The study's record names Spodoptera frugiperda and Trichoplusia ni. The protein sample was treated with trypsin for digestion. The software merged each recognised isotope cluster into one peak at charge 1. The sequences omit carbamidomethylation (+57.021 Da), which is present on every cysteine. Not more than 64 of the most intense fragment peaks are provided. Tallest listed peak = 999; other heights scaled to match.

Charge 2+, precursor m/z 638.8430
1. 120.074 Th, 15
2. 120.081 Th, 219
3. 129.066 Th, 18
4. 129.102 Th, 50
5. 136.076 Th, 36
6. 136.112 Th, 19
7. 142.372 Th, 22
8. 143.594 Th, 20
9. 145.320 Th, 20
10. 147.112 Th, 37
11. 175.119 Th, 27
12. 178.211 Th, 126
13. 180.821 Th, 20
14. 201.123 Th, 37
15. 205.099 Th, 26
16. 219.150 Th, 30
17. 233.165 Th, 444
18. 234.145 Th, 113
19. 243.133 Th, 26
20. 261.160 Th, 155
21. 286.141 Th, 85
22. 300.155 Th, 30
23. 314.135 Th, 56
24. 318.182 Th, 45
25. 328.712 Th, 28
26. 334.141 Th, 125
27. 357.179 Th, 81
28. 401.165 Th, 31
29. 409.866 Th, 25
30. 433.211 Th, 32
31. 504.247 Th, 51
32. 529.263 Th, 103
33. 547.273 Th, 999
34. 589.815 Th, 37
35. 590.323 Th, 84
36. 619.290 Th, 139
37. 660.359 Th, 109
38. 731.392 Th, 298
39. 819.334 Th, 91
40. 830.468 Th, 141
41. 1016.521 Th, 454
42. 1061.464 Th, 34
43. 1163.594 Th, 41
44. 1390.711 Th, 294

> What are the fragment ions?
y1 +K = 147.112, y2 +S = 234.145, y5 +PTN[Deamidated] = 547.273, y6 +I = 660.359, y7 +A = 731.392, y8 +V = 830.468, y10 +GE = 1016.521, y11 +F = 1163.594, b2 +IF = 261.160, b3 +G = 318.182, y1-H2O = 129.102, y5-H2O = 529.263, a2 = 233.165, internal FG = 205.099, internal GEV = 286.141, internal EVA = 300.155, internal PTN[Deamidated] = 314.135, internal FGE = 334.141, internal GEVA = 357.179, internal PTN[Deamidated]S = 401.165, internal FGEV = 433.211, Imm-F = 120.081

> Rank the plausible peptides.
IFGEVAIPTN[Deamidated]SK 95%

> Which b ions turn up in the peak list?
b2 and b3.

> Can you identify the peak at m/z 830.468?
The peak at m/z 830.468 is the ion y8, which here means the last 8 residues (VAIPTNSK), charge 1+.

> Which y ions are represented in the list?
y1, y2, y5, y6, y7, y8, y10 and y11.

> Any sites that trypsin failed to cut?
None present.